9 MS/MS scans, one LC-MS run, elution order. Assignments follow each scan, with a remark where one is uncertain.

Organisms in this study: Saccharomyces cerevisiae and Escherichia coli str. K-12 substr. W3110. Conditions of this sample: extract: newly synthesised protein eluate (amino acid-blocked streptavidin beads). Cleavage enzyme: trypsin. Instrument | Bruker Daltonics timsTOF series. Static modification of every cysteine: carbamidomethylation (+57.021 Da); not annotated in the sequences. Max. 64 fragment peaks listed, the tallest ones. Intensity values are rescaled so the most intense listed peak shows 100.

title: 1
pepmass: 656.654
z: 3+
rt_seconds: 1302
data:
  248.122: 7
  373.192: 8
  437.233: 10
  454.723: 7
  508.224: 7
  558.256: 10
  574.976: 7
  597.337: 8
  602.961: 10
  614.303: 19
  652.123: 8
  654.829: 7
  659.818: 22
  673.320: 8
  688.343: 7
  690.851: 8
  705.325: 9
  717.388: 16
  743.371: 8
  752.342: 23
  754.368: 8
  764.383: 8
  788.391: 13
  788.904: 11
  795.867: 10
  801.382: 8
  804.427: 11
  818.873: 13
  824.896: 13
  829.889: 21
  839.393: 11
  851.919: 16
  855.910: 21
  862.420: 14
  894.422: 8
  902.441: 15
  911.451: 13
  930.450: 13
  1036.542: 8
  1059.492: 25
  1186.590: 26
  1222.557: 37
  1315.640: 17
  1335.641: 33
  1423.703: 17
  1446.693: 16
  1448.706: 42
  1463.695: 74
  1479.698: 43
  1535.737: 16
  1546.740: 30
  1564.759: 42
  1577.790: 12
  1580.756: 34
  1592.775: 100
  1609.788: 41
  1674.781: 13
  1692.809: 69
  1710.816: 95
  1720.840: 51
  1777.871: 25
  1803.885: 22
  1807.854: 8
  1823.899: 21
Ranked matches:
#1 SGIGGADGKHGLHEYLQTQ, probability 30%
Peak assignments:
1592.78	b16
1710.82	y16
1692.81	y16-H2O
1720.84	b17
1479.70	b15
1803.89	b18-H2O
1823.90	y17
855.91	y16²⁺
851.92	b17-H2O²⁺
902.44	b18-H2O²⁺
862.42	b10-H2O
788.39	b16-NH3²⁺
911.45	b18²⁺
558.26	b7
743.37	b9
754.37	y13-H2O²⁺
248.12	y2

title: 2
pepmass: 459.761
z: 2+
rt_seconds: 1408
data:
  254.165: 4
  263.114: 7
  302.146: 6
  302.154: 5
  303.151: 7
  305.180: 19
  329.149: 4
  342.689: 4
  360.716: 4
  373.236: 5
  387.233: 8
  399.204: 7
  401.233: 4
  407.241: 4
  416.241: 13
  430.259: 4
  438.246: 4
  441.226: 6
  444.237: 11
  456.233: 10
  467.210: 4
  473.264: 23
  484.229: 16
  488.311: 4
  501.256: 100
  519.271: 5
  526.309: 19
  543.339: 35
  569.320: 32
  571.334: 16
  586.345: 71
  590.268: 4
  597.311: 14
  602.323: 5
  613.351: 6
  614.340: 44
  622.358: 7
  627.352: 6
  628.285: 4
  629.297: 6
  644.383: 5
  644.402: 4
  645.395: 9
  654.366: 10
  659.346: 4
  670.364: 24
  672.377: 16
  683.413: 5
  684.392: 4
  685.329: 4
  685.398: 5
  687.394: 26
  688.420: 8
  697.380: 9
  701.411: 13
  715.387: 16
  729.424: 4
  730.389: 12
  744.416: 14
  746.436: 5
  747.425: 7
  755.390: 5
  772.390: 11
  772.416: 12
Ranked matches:
#1 [Carbamyl]-RPFGITGK, probability 85%
Calculated monoisotopic mass: 917.5083 Da
Matched intensity: 53%
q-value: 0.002
Peak assignments:
501.26	b4
586.35	a5
614.34	b5
687.39	a6
473.26	a4
305.18	y3
484.23	b4-NH3
715.39	b6
597.31	b5-NH3
744.42	a7
701.41	y7-H2O
416.24	a3
772.42	b7
444.24	b3
697.38	b6-H2O
622.36	y6
755.39	b7-NH3
401.23	y4-NH3

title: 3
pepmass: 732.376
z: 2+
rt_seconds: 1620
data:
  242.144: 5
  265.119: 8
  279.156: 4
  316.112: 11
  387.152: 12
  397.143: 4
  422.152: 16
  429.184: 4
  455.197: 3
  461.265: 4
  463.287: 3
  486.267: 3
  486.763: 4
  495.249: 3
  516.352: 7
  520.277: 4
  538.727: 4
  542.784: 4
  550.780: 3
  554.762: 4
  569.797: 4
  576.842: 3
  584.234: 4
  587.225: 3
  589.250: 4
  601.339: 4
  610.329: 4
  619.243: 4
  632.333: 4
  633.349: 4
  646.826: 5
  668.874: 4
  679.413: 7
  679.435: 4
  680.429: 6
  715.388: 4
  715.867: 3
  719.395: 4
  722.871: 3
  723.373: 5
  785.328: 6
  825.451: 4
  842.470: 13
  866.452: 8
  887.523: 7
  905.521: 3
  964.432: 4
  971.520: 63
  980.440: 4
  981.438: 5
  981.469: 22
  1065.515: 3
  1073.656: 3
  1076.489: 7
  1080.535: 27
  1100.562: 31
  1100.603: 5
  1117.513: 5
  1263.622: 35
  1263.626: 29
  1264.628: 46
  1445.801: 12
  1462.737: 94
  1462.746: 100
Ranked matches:
#1 SIYEEYYQKLK, probability 99%
Calculated monoisotopic mass: 1462.7344 Da
Matched intensity: 26%
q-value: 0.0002
Peak assignments:
971.52	y7
1100.56	y8
1263.63	y9
422.15	internal YEE
842.47	y6
516.35	y4
679.41	y5
785.33	b6
723.37	prec-H2O²⁺
825.45	y6-NH3
584.23	internal EYYQ
486.27	y7²⁺
550.78	y8²⁺

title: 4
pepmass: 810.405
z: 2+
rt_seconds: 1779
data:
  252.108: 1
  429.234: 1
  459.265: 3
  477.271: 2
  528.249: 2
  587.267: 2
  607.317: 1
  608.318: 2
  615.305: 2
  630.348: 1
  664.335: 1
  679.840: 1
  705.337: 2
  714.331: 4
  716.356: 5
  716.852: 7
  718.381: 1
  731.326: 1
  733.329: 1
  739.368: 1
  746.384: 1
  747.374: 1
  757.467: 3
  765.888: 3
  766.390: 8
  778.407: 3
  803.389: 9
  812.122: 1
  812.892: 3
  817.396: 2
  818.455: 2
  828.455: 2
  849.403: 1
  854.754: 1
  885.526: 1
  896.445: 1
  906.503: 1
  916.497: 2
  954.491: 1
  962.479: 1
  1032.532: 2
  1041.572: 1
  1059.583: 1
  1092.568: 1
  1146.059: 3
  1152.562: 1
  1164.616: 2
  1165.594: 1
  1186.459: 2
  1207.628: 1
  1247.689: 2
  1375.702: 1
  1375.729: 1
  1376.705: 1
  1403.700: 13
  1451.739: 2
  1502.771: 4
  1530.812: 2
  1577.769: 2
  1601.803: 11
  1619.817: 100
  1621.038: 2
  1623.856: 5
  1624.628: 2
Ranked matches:
#1 GADEELVKHIAMHVA, probability 80%
Peak assignments:
1619.82	prec
716.85	b13²⁺ M+1
716.36	b13²⁺
714.33	b7
765.89	b14²⁺
778.41	y7
1247.69	y11
1092.57	b10
906.50	y8
746.38	y13²⁺

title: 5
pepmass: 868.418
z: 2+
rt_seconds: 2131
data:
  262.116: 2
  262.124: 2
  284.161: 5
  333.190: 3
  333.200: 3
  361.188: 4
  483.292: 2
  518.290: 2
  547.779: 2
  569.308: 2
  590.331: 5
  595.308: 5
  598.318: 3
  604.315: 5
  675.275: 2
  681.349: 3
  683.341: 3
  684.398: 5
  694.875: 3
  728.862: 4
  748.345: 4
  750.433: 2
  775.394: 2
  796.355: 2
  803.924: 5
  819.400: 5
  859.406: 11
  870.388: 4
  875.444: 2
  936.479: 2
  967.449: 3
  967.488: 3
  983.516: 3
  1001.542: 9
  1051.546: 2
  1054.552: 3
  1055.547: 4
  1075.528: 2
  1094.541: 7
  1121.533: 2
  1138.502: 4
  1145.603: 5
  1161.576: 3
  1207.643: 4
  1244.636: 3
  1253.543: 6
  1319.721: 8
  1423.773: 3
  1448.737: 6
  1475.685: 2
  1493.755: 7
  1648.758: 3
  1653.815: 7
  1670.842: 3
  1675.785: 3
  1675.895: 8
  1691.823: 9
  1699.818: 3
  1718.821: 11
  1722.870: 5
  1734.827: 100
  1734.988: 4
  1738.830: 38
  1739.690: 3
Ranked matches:
#1 QLQLDTAM[Oxidation]WDTAQAK, probability 50%
Peak assignments:
859.41	prec-H2O²⁺
1253.54	y11
819.40	y7
1138.50	y10
598.32	b5
681.35	b6-H2O
518.29	y5
483.29	b4

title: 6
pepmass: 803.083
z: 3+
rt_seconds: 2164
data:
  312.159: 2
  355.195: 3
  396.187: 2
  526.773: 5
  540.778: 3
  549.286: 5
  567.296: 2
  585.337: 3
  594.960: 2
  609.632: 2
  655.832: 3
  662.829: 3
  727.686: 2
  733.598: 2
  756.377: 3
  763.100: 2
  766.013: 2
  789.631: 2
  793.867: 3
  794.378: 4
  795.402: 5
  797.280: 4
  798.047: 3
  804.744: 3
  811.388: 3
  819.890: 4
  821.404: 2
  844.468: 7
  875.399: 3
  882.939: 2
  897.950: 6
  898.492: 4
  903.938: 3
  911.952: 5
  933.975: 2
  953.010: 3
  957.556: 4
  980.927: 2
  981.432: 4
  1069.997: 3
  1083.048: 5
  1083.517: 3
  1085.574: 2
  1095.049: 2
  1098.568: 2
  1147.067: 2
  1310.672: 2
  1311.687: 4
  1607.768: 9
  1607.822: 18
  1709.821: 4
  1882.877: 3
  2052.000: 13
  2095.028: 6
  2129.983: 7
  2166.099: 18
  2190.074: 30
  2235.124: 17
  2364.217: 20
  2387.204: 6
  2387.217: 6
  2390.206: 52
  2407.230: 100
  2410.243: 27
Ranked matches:
#1 K[Carbamyl]AIDAAERAQPEWEALPAIER, probability 20%
#2 [Carbamyl]-KAIDAAERAQPEWEALPAIER, probability 10%
The fragments leave the site open.
Peak assignments for the leading candidate:
2407.23	prec
2052.00	y18
897.95	y15²⁺
911.95	b16²⁺
1083.05	y19²⁺
549.29	b10²⁺
898.49	y8
1709.82	b15
819.89	b14²⁺
655.83	y11²⁺
540.78	b10-NH3²⁺
585.34	y5
811.39	b14-NH3²⁺
1310.67	y11

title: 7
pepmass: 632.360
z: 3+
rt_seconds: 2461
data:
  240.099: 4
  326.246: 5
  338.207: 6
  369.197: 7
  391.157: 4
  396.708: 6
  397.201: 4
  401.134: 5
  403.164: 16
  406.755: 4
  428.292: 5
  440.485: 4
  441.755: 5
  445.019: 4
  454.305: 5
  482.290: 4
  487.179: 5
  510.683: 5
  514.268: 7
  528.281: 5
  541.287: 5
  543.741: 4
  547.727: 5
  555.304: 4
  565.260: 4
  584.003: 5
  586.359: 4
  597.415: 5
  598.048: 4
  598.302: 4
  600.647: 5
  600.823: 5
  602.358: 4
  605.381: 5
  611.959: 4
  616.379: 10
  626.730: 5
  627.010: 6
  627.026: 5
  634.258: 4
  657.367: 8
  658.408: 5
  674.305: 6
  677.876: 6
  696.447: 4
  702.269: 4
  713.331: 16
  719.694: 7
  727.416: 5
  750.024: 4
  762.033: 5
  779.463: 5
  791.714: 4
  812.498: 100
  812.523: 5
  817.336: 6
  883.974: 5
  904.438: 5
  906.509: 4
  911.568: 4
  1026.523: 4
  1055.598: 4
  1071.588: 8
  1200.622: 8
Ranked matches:
#1 GAQLLVLECVPVELAKR, probability 90%
Calculated monoisotopic mass: 1894.0710 Da
Matched intensity: 38%
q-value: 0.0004
Peak assignments:
812.50	y7
403.16	internal LEC
616.38	y5
1071.59	y9
657.37	y11²⁺
600.82	y10²⁺
326.25	internal LLV
454.31	internal QLLV
406.76	y7²⁺
911.57	y8
240.10	b3-NH3

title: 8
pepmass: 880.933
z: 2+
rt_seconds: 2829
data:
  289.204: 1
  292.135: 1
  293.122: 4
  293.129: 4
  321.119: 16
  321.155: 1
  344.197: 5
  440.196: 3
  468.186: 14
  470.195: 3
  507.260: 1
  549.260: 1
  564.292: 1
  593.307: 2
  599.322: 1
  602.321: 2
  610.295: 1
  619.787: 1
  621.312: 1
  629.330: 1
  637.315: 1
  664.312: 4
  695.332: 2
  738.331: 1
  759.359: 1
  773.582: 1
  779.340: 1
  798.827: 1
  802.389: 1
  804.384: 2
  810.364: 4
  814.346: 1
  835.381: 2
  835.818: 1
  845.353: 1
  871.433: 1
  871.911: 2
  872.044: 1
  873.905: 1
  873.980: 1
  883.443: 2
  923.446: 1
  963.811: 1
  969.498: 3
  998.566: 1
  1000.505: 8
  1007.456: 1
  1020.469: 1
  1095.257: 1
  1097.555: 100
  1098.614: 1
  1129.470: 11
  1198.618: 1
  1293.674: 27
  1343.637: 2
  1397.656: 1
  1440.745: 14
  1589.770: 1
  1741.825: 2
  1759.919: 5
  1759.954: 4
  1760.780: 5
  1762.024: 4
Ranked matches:
#1 [Carbamyl]-GGYFPVPPVDSAQDIR, probability 40%
Peak assignments:
1097.56	y10
1293.67	y12
321.12	b3
1440.75	y13
468.19	b4
1000.51	y9
344.20	internal FPV
293.12	a3
664.31	b6
804.38	y7
602.32	y5
507.26	internal YFPV

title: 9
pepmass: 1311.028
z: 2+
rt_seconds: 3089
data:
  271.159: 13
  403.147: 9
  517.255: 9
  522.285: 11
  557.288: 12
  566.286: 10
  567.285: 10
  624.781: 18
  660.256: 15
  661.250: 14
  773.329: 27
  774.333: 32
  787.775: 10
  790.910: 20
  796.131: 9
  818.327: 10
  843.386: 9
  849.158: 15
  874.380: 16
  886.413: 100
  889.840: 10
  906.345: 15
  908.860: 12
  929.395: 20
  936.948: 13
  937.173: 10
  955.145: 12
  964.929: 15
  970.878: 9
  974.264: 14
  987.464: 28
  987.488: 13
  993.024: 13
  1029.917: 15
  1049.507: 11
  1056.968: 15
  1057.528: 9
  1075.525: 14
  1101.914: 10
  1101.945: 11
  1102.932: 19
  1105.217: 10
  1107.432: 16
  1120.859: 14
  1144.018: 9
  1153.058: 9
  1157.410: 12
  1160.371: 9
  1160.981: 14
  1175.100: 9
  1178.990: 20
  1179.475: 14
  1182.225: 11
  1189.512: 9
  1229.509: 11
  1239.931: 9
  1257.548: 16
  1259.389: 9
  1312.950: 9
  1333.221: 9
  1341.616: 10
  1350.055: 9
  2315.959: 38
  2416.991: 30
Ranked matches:
#1 TDADAADLITSDCDPYDSEFITGE, probability 90%
Calculated monoisotopic mass: 2620.0647 Da
Matched intensity: 27%
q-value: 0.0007
Peak assignments:
886.41	b9
2315.96	b21
2416.99	b22
987.46	b10
773.33	b8
660.26	b7
566.29	y5
1189.51	b12
403.15	b4